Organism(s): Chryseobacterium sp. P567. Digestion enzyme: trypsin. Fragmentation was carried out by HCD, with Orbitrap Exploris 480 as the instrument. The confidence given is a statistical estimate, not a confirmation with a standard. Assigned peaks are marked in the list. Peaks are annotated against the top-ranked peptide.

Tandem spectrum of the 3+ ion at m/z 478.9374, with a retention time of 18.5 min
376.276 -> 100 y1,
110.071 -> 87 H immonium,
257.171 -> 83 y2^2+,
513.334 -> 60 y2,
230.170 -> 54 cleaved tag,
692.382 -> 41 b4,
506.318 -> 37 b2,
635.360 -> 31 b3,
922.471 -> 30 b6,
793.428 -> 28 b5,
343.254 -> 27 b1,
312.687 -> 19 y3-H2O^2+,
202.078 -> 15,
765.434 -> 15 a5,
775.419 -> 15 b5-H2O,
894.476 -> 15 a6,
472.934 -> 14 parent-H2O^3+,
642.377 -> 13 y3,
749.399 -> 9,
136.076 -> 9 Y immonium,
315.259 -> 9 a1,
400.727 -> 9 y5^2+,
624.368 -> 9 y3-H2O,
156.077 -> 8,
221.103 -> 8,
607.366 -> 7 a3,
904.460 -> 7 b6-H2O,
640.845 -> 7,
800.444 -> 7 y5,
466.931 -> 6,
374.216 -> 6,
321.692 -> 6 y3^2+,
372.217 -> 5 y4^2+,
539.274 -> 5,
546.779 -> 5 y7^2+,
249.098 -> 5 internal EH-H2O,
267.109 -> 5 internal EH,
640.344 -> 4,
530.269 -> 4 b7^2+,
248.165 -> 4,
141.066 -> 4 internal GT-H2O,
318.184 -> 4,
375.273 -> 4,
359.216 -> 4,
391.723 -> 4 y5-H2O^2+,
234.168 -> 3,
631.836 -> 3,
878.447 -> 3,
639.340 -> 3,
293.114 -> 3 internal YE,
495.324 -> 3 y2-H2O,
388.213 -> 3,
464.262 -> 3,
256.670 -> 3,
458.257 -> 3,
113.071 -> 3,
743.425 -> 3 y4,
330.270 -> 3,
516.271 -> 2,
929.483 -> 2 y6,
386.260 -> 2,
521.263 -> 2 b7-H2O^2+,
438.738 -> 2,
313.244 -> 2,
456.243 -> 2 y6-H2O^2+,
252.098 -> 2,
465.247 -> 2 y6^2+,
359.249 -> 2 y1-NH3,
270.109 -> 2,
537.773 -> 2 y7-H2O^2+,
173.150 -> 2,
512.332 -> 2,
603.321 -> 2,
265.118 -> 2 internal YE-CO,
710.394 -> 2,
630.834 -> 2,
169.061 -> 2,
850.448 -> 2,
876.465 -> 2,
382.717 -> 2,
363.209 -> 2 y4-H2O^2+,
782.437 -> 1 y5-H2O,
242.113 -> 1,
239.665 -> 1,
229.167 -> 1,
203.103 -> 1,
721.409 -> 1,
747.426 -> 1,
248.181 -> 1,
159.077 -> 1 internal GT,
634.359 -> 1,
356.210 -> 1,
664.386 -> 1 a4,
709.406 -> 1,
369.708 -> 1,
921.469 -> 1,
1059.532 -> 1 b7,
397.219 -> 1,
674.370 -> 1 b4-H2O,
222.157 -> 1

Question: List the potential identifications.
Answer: {"(tmt)-LYEGTEHK(tmt)": "99%"}

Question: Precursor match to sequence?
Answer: Compared with the calculated m/z (478.9380), the error amounts to -1.2 ppm.

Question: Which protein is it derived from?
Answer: Large ribosomal subunit protein uL13 (rplM, A0AAD0YWB1, Chryseobacterium indologenes), residues 129 to 136 (other genes whose proteins hold it: 1).

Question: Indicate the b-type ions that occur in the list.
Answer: b1, b2, b3, b4, b5, b6 and b7.